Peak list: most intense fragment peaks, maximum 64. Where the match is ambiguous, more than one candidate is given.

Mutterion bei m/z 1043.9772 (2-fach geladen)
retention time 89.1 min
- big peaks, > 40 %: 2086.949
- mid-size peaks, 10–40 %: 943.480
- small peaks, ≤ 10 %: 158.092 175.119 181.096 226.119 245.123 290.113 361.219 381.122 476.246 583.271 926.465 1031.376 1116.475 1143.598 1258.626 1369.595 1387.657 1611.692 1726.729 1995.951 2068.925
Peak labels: y(1)-NH3 at 158.09, y(1) at 175.12, y(2)-NH3 at 245.12, y(3) at 361.22, b(3) at 381.12, y(4) at 476.25, int. PQLED at 583.27, y(8)-NH3 at 926.47, y(8) at 943.48, b(8) at 1031.38, y(10) at 1143.60, y(11) at 1258.63, b(11) at 1369.60, y(12) at 1387.66, b(13) at 1611.69, b(14) at 1726.73, prec at 2086.95
Best candidate: YC(cam)GYREDSIPQLEDVSR
Confidence in the match: 99%
Mods: carbamidomethylation on C2
Formula: C88H135N25O32S
Monoisotopic mass: 2085.9426 Da
Precursor error: -1.3 ppm
Intensity explained: 90%
Source protein: Tyrosine 3-monooxygenase (Th, P04177)
Precursor neutral mass: 2085.940 Da
Order not shown by the fragments: Y1-G3, Y4-R5, P10-Q11, L12-E13, V15-S16

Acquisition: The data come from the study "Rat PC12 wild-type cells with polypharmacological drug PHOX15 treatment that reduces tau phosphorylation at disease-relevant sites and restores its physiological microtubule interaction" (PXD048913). Taxon: Rattus norvegicus. NGF-differentiated PC12 cells were lysed in 8 M urea, reduced, alkylated and digested with trypsin/Lys-C; phosphopeptides were enriched with TiO2. Nano-LC on a PepMap C18 column, 180 min gradient, Q Exactive, label-free quantification. Peptides were generated by digestion with trypsin. Recorded on Q Exactive.